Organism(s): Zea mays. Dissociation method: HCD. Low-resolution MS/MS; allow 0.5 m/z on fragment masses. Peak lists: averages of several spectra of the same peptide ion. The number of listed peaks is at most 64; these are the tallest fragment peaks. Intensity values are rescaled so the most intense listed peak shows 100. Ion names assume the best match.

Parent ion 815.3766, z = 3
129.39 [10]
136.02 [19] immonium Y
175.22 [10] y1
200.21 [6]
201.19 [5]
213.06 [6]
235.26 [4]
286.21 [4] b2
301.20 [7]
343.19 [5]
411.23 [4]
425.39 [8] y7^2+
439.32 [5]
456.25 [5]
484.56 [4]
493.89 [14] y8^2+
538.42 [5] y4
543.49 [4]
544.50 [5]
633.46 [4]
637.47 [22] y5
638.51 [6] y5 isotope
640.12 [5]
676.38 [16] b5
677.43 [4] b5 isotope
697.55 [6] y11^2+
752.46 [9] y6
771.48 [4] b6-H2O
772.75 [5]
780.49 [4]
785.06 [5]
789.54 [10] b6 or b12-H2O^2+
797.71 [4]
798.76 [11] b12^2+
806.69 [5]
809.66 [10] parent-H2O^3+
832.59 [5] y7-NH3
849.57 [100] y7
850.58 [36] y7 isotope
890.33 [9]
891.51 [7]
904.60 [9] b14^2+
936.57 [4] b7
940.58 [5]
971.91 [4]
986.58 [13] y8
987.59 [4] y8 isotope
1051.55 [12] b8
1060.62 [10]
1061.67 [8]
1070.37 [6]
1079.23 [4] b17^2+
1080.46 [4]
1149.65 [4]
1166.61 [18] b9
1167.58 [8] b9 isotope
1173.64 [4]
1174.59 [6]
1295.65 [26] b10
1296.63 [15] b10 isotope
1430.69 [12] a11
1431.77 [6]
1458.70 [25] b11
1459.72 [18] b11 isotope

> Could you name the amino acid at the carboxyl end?
R, arginine.

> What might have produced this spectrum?
1. ERFQDLFDDEYHPDVYSIR	very high

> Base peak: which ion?
The ion at m/z 849.57 is y7, corresponding to the last 7 residues (PDVYSIR), charge 1+.

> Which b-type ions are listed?
b2, b5, b7, b8, b9, b10, b11, b12, b14 and b17.

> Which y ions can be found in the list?
y1, y4, y5, y6, y7, y8 and y11.

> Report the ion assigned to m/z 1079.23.
Identity of m/z 1079.23: b17^2+ - the first 17 residues (ERFQDLFDDEYHPDVYS), charge 2+.